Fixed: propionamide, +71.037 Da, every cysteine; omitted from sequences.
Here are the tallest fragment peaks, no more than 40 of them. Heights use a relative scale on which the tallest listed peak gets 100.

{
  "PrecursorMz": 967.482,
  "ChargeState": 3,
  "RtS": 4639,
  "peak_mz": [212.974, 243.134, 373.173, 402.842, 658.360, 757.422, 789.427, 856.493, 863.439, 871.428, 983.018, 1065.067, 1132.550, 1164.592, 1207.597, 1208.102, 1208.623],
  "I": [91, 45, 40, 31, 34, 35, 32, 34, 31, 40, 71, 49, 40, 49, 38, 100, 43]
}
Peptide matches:
1) VSDAISAQ(deam)YPVVDHEFDAVVVGAGGAGLR (confidence 85%)
Formula: C128H198N34O43
Monoisotopic mass: 2899.4352 Da
Share of listed intensity explained: 50%
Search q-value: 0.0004
Species: Bos taurus
Ion assignments:
b4+	373.173
y8+	658.360
y9+	757.422
y10+	856.493
y20++	983.018
b11+	1132.550
y23++	1164.592
y24++	1208.102

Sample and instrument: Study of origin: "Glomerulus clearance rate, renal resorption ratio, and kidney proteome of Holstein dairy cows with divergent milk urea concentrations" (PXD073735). Sample species: Bos taurus. Sample details: strain: German Holstein; material: kidney cortex and medulla; medium: total mixed ration, 15% crude protein. Protein digestion was performed with trypsin. For these measurements the instrument was Q Exactive HF.